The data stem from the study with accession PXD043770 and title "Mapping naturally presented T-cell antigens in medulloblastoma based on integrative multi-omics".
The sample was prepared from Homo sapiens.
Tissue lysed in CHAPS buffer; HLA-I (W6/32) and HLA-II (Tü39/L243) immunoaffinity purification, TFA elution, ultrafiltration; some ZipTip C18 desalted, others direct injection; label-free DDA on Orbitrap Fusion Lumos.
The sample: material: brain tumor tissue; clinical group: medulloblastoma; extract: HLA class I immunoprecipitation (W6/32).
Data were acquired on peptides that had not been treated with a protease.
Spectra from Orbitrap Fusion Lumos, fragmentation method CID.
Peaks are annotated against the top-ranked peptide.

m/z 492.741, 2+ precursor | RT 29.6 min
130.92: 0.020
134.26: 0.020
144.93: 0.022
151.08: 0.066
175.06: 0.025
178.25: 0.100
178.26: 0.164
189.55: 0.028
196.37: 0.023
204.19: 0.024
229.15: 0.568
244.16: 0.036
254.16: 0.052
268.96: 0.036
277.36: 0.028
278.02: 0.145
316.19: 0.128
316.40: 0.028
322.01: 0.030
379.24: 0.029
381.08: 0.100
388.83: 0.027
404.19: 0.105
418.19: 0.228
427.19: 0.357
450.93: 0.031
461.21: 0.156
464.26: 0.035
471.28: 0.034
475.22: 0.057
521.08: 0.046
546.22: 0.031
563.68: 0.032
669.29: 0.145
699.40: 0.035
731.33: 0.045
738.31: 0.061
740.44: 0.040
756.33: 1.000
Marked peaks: y2 +PL (229.15) | y3 +S (316.19) | y7 (731.33) | b2 +RP (254.16) | b6 (669.29) | b7 +S (756.33) | b8(2+) +P (427.19) | b7-H2O (738.31) | b8-H2O(2+) (418.19)
Leading candidate: RPQDGDSPL, probability 0.99
Modifications: none
Bonds covered: 4 of 8
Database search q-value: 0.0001
Protein's organism: Homo sapiens
Precursor neutral mass: 983.467 Da
Residues the ladder does not order: R1-P2, Q3-D6